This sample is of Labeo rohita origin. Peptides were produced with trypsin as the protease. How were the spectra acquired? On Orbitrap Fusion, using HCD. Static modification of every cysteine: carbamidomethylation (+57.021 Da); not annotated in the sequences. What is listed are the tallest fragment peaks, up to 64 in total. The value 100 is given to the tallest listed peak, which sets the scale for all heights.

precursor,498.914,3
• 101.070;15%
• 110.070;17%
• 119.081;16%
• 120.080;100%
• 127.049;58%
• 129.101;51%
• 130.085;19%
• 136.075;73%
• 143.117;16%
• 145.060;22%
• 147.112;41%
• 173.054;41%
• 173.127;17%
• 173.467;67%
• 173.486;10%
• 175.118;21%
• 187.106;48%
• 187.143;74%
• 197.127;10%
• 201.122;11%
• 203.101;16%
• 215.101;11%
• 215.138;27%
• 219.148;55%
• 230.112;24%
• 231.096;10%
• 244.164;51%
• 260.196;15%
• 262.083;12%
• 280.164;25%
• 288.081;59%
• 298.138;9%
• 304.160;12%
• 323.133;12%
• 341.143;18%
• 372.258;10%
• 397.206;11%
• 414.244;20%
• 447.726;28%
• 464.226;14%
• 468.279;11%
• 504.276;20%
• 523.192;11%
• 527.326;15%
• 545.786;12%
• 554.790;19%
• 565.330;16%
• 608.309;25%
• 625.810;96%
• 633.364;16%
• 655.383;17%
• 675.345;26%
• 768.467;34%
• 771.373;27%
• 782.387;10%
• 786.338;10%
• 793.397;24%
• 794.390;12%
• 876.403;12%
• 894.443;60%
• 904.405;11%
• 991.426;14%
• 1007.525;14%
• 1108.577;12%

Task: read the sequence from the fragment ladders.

A neutral mass of 1493.720 Da follows from the precursor at m/z 498.914 with charge 3+.

y series, C-terminal end first, starting from the mass of water plus a proton (19.018):
y1 147.112: +128.094 = K
y2 244.164: +97.052 = P
y3 372.258: +128.094 = K
y5 633.364: +261.106 = a gap, perhaps F + N
y6 793.397: +160.033 = C(+57.02)
y7 894.443: +101.046 = T
y8 1007.525: +113.082 = L/I
y9 1108.577: +101.052 = T
What is left from the last y ion to MH+: 386.15 = a gap of unknown composition

Series: b; read from: N-terminus; start: a proton (1.007):
b2 173.054: +172.047 = a gap, perhaps D + G
b3 288.081: +115.027 = D

Across the two ladders, b 288.081 to the complement of y 1108.577: 99.08 = V

Partial sequence: <gap 172.047>DVTLTC<gap 261.106>KPK. Each L may be isoleucine.

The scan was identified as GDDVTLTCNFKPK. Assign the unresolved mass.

172.047 = GD (calculated 172.048)
261.106 = NF (calculated 261.111)
Its calculated mass is 1493.718 Da, and the precursor gives 1493.720.

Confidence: 0.99
Interpreted peaks: 120.080 = imm F, 129.101 = y1-H2O, 130.085 = y1-NH3, 145.060 = a2, 147.112 = y1, 173.054 = b2, 244.164 = y2, 288.081 = b3, 372.258 = y3, 397.206 = y6(2+), 447.726 = y7(2+), 523.192 = TCNF internal, 545.786 = y9-H2O(2+), 554.790 = y9(2+), 633.364 = y5, 793.397 = y6, 894.443 = y7, 1007.525 = y8, 1108.577 = y9